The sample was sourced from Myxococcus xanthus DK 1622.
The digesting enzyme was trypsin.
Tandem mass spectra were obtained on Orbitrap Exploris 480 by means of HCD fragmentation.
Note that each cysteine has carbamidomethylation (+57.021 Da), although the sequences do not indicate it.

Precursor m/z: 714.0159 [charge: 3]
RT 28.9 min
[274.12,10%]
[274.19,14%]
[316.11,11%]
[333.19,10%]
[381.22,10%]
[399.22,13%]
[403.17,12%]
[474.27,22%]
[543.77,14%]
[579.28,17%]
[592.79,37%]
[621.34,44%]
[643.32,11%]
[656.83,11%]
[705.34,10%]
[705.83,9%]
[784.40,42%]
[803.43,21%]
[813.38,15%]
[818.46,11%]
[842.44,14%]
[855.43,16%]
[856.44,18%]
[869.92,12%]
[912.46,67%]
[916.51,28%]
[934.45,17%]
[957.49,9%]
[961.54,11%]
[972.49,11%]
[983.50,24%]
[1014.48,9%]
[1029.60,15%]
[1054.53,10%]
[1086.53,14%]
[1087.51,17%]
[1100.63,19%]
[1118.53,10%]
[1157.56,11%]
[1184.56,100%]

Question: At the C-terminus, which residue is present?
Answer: That is arginine (R).

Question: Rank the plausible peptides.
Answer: YANLHGSITEAAGAYFAEVR, probability 0.90

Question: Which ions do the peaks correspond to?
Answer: [(274.19, "y2"), (474.27, "y4"), (621.34, "y5"), (784.40, "y6"), (855.43, "y7"), (912.46, "y8"), (983.50, "y9"), (1054.53, "y10"), (856.44, "b8"), (957.49, "b9"), (1086.53, "b10"), (543.77, "b10^2"), (1157.56, "b11"), (579.28, "b11^2"), (643.32, "b13^2")]

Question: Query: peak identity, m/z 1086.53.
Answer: m/z 1086.53 represents b10, namely the first 10 residues (YANLHGSITE), charge 1+.